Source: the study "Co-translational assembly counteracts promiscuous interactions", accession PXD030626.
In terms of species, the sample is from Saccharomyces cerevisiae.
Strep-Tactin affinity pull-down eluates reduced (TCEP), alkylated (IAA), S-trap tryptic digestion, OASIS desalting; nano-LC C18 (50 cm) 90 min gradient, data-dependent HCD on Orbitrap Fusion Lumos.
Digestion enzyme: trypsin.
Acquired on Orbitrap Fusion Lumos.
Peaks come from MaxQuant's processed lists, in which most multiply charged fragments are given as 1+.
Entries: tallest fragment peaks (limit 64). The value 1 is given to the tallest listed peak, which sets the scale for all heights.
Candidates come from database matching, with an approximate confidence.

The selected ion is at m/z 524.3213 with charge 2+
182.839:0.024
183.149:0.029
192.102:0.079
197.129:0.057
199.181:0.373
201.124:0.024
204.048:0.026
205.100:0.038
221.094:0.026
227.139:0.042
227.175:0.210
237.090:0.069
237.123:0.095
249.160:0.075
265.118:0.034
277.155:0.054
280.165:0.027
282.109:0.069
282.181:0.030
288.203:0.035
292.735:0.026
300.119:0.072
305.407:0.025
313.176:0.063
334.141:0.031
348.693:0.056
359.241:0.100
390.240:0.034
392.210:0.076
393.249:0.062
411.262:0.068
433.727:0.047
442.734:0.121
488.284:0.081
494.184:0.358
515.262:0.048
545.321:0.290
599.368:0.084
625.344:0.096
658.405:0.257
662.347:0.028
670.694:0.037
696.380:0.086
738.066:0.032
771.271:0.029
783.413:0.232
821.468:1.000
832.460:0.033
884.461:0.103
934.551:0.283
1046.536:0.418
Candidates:
#1 ILYLWAIR - 0.99
Modified residues: none
Formula: C53H82N12O10
Monoisotopic mass: 1046.6277 Da
Mass error: +0.3 ppm
Bond coverage: 6 of 7
Protein match: GTPase-activating protein GYP1 (GYP1, Q08484)
Protein positions: 363-370
Protein's organism: Saccharomyces cerevisiae
Measured neutral mass: 1046.628 Da
Peaks accounted for: a(2)+ 199.181, b(2)+ 227.175, int LY-CO 249.160, int LY 277.155, y(2)+ 288.203, y(3)+ 359.241, b(3)+ 390.240, y(4)+ 545.321, y(5)+ 658.405, y(6)+ 821.468, y(7)+ 934.551